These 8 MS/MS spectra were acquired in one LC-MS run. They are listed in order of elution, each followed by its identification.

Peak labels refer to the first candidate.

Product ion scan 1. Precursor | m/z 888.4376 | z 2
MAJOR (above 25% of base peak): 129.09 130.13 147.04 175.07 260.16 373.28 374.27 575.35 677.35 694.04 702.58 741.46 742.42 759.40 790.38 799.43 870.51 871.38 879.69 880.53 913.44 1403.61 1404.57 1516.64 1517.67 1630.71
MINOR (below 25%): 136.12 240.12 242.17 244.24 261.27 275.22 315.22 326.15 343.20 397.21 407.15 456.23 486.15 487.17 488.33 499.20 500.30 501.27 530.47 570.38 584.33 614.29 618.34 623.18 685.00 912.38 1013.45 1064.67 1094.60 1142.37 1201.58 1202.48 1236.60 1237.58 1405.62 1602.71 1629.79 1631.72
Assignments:
- y1 +K, 147.04
- y2 +L, 260.16
- y3 +L, 373.28
- y4 +D, 488.33
- y5 +S, 575.35
- y10, 1064.67
- b3 +GRE, 343.20
- b6 +PSG, 584.33
- b9 +QEA, 912.38
- b10 +T, 1013.45
- b12 +ST, 1201.58
- b14 +SD, 1403.61
- b14 2+, 702.58
- b15 +L, 1516.64
- b16 +L, 1629.79
- y1-H2O, 129.09
- y2-H2O, 242.17
- b3-NH3, 326.15
- a3, 315.22
- a5, 499.20
- p-H2O 2+, 879.69
- b12 13C, 1202.48
- b14 13C, 1404.57
Candidate: GREPSGQEATSTSDLLK
Assignment confidence: fairly high, 90%
Other candidates: nothing close
Calculated mass: 1774.8697 Da | Backbone bonds with an ion: 10 of 16 | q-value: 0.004 | Precursor neutral mass: 1774.861 Da

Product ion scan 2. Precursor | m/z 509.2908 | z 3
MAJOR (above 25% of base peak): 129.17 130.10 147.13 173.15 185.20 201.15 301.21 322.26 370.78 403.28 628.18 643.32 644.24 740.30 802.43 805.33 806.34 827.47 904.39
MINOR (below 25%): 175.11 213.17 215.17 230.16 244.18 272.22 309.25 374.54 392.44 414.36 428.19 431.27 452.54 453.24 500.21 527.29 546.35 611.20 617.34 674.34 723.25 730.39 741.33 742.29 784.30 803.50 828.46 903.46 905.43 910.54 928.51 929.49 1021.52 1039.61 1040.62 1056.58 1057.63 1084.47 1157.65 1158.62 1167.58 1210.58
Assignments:
- y1 +K, 147.13
- y3 +PG, 301.21
- y4 2+ +K, 215.17
- y6 +ST, 617.34
- y6 2+, 309.25
- y7 +L, 730.39
- y8 +P, 827.47
- y8 2+, 414.36
- y9 +T, 928.51
- y10 +Q, 1056.58
- y11 +T, 1157.65
- y12 2+ +P, 628.18
- b2 +SL, 201.15
- b3 +A, 272.22
- b4 2+ +P, 185.20
- y1-H2O, 129.17
- y9-H2O, 910.54
- y10-NH3, 1039.61
- a2, 173.15
- a3, 244.18
- y8 13C, 828.46
- y9 13C, 929.49
- y10-NH3 13C, 1040.62
- y10 13C, 1057.63
- y11 13C, 1158.62
Candidate: SLAPTQTPLSTKPGK
Assignment confidence: high, 99%
Other candidates: nothing close
Calculated mass: 1524.8512 Da | Backbone bonds with an ion: 11 of 14 | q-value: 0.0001 | Precursor neutral mass: 1524.851 Da

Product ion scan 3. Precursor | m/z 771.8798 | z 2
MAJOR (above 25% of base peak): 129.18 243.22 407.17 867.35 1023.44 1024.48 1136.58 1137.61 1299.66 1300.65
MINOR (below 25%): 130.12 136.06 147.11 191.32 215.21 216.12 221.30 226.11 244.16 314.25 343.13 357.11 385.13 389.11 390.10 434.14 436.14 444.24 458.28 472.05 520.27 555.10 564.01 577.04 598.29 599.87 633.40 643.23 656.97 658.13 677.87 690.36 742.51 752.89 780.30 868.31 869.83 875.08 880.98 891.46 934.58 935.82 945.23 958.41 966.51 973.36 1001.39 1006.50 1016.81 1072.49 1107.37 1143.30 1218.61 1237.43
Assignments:
- y4, 436.14
- y8, 780.30
- y9 +S, 867.35
- y9 2+, 434.14
- y10 +V, 966.51
- y11 +G, 1023.44
- y12 +I, 1136.58
- y13 +Y, 1299.66
- b3 +DKY, 407.17
- b4 +I, 520.27
- b11, 1107.37
- b2-H2O, 226.11
- b3-H2O, 389.11
- imm(Y), 136.06
- y9 13C, 868.31
- y11 13C, 1024.48
- y12 13C, 1137.61
Candidate: DKYIGVSSEGAGGFR
Assignment confidence: high, 99%
Other candidates: nothing close
Calculated mass: 1541.7474 Da | Backbone bonds with an ion: 7 of 14 | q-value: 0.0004 | Precursor neutral mass: 1541.745 Da

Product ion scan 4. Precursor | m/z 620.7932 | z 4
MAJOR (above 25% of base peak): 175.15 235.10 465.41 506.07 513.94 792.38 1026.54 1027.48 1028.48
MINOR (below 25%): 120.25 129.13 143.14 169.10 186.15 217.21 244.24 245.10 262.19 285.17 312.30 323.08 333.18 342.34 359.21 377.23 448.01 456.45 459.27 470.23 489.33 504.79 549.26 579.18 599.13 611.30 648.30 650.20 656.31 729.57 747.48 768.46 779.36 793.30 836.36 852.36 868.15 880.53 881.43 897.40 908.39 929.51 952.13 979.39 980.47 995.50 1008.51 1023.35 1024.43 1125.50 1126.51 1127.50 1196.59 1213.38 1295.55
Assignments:
- y1 +R, 175.15
- y2 +H, 312.30
- y3 +F, 459.27
- y6 +SFV, 792.38
- y7 +H, 929.51
- y8 +P, 1026.54
- y8 2+, 513.94
- y10 2+ +AV, 599.13
- y11 2+ +N, 656.31
- y12 2+ +F, 729.57
- y15 3+ +EED, 611.30
- b2 +AA, 143.14
- b6, 579.18
- b7 +A, 650.20
- b8 +E, 779.36
- b9 +E, 908.39
- b10 +D, 1023.35
- a3, 186.15
- y7 2+ or b5, 465.41
- y6 13C, 793.30
- y8 13C, 1027.48
Candidate: AAANHNAEEDFNAVPHSFVFHR
Assignment confidence: high, 99%
Other candidates: nothing close
Calculated mass: 2479.1418 Da | Backbone bonds with an ion: 14 of 21 | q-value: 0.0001 | Precursor neutral mass: 2479.144 Da

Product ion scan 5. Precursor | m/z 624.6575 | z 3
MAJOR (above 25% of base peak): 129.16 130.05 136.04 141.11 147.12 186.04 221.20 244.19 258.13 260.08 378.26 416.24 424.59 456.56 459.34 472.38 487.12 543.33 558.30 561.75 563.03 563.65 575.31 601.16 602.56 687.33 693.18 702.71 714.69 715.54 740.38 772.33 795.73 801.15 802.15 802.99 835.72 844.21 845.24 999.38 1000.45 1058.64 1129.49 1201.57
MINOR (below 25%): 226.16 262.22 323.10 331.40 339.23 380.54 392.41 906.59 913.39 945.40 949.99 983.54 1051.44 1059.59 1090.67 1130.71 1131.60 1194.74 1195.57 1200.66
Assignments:
- y1 +K, 147.12
- y2 +I, 260.08
- y3 +A, 331.40
- y4 +K, 459.34
- y6 +LD, 687.33
- y9 2+ +AAN, 472.38
- y10 +D, 1058.64
- y11 +A, 1129.49
- y12 +A, 1200.66
- y14 2+ +NA, 693.18
- y16 2+ +GF, 795.73
- y17 2+ +P, 844.21
- y17 3+, 563.03
- b2 +AN, 186.04
- b5 +PGF, 487.12
- b11, 1000.45
- y1-H2O, 129.16
- b4-NH3, 323.10
- y10 13C, 1059.59
Candidate: ANPGFNAAADAANLDKAIK
Assignment confidence: high, 99%
Other candidates: nothing close
Calculated mass: 1870.9537 Da | Backbone bonds with an ion: 13 of 18 | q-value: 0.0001 | Precursor neutral mass: 1870.951 Da

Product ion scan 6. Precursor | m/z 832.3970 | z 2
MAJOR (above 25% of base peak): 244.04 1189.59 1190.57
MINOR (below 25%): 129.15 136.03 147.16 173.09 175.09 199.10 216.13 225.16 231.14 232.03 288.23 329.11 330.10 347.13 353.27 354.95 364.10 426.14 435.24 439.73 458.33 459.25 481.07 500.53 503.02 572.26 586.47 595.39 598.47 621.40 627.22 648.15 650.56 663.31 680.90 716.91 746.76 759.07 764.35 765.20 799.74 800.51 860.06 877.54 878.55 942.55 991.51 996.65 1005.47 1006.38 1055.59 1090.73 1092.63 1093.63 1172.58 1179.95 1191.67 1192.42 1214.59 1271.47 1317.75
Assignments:
- y1 +R, 175.09
- y2 +L, 288.23
- y3 +F, 435.24
- y5 +NN, 663.31
- y6 +T, 764.35
- y7 +I, 877.54
- y8 +Q, 1005.47
- y9 +S, 1092.63
- y10 +P, 1189.59
- y10 2+, 595.39
- y11 +Q, 1317.75
- b2 +DG, 173.09
- b3 +A, 244.04
- b4 +C, 347.13
- b6 +QP, 572.26
- y10-NH3, 1172.58
- y11-H2O 2+, 650.56
- b4-H2O, 329.11
- a3, 216.13
- y7 13C, 878.55
- y8 13C, 1006.38
- y9 13C, 1093.63
- y10 13C, 1190.57
Candidate: DGACQPSQITNNFLR
Assignment confidence: high, 99%
Other candidates: nothing close
Calculated mass: 1662.7784 Da | Backbone bonds with an ion: 12 of 14 | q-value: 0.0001 | Precursor neutral mass: 1662.779 Da

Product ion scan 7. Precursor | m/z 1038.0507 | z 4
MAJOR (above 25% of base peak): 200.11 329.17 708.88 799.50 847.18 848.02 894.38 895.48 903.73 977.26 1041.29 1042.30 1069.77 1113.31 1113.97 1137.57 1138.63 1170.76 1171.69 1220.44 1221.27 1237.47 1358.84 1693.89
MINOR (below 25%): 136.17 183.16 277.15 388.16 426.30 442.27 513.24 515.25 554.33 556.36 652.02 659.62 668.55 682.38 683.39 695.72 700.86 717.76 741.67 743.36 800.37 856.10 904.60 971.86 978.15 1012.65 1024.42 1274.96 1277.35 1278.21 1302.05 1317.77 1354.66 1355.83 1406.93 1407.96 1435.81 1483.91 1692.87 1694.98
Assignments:
- y4, 426.30
- y5 +Q, 554.33
- y6 +K, 682.38
- y8 +PD, 894.38
- y12, 1354.66
- y15 +PLQ, 1692.87
- y16 2+ +L, 903.73
- y17 2+ +F, 977.26
- y18 2+ +A, 1012.65
- y20 2+ +GG, 1069.77
- y21 2+ +S, 1113.31
- y22 2+ +D, 1170.76
- y23 2+ +V, 1220.44
- b2 +AQ, 200.11
- b3 +E, 329.17
- b4 +I, 442.27
- b5 +A, 513.24
- b10, 1137.57
- b12 2+ +PT, 668.55
- b13 2+ +V, 717.76
- b14 2+ +Y, 799.50
- b15 2+ +L, 856.10
- b2-NH3, 183.16
- b15-NH3, 1693.89
- b9 or y9-NH3, 1024.42
- y19 2+ or y9, 1041.29
- b12-H2O or y36 3+, 1317.77
- imm(Y), 136.17
- y8 13C, 895.48
- b10 13C, 1138.63
- b15-NH3 13C, 1694.98
Candidate: AQEIAIQNRLPTVYLVDSGGAFLPLQAELFPDKQHGGR
Assignment confidence: high, 99%
Other candidates: nothing close
Calculated mass: 4148.1807 Da | Backbone bonds with an ion: 21 of 37 | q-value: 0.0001 | Precursor neutral mass: 4148.174 Da

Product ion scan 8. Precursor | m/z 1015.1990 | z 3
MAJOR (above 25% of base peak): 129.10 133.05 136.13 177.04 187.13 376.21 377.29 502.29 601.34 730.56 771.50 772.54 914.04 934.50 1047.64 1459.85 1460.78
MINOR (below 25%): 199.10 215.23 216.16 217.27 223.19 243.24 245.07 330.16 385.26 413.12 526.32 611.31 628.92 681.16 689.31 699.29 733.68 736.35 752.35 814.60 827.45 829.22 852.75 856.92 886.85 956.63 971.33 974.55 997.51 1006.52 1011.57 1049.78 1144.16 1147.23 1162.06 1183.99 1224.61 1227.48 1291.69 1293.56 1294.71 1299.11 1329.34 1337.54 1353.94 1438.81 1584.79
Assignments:
- y4 2+, 223.19
- y5 +G, 502.29
- y6 +V, 601.34
- y8 +GI, 771.50
- y9 +Y, 934.50
- y10 +L, 1047.64
- y12 +DE, 1291.69
- y14 +PA, 1459.85
- y14 2+, 730.56
- b2 +TL, 215.23
- b3 +D, 330.16
- b11, 1227.48
- b14 +PLF, 1584.79
- y1-H2O, 129.10
- b6-H2O, 611.31
- a2, 187.13
- imm(Y), 136.13
- y14 13C, 1460.78
Candidate: TLDVTVEKPEDPLFPADELYGIVGANLK
Assignment confidence: high, 99%
Other candidates: nothing close
Calculated mass: 3042.5801 Da | Backbone bonds with an ion: 11 of 27 | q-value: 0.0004 | Precursor neutral mass: 3042.575 Da

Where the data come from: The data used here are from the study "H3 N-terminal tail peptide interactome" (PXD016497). The biological source of the sample is Xenopus laevis. Protease used: trypsin. MS/MS on Orbitrap Fusion, fragmentation by HCD. Fragment masses are of low resolution, good to about 0.5 m/z.